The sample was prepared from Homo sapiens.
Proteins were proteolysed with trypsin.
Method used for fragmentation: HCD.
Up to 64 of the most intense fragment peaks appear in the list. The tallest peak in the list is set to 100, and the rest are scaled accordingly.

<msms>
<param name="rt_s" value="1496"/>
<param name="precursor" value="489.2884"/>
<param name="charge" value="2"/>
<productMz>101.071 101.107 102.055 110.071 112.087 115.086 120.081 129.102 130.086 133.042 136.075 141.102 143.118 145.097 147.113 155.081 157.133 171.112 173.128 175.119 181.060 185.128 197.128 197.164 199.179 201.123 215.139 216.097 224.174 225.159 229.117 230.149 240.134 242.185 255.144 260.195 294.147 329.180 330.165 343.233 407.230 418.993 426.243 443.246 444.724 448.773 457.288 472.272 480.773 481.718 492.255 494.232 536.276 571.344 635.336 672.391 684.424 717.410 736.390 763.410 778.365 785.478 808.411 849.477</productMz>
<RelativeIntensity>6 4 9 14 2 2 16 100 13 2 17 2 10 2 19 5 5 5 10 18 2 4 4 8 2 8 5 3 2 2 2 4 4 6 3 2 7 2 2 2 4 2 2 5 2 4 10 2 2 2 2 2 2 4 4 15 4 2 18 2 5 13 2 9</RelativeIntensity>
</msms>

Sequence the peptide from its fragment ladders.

For precursor m/z 489.2884 and charge 2+: neutral mass 976.562 Da.

y-ion ladder, read starting at the C-terminus, from H2O plus a proton (19.018):
y1 147.113: +128.095 = K
y2 294.147: +147.034 = M(+15.99)
y3 407.230: +113.083 = L/I
y4 536.276: +129.046 = E
y5 635.336: +99.060 = V
y6 736.390: +101.054 = T
y7 849.477: +113.087 = L/I
From the final y ion to the full peptide (MH+): 128.09 = K

b ladder, starting at 1.007 for a proton, read from the N-terminus:
b2 242.185: +241.178 = perhaps K + L/I (order unknown)
b3 343.233: +101.048 = T
b5 571.344: +228.111 = perhaps D + L/I, or E + V, or M + P (order unknown)
b6 684.424: +113.080 = L/I
Step from the final b ion to the whole peptide (MH+ - H2O): 275.13 = perhaps F + Q, or K + M(+15.99) (order unknown)

Calculated mass 976.563 Da; matched peptide KLTVELM[+15.9949]K. Note that the steps do not separate L from I.

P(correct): 99%
Peak labels:
101.107 a1
102.055 imm. E
129.102 y1-18
130.086 y1-17
147.113 y1
224.174 b2-18
225.159 b2-17
230.149 y2-64
242.185 b2
294.147 y2
330.165 TVE internal
343.233 b3
407.230 y3
443.246 LTVE internal
457.288 precursor-64^2+
472.272 y4-64
480.773 precursor-17^2+
536.276 y4
571.344 b5
635.336 y5
672.391 y6-64
684.424 b6
736.390 y6
785.478 y7-64
849.477 y7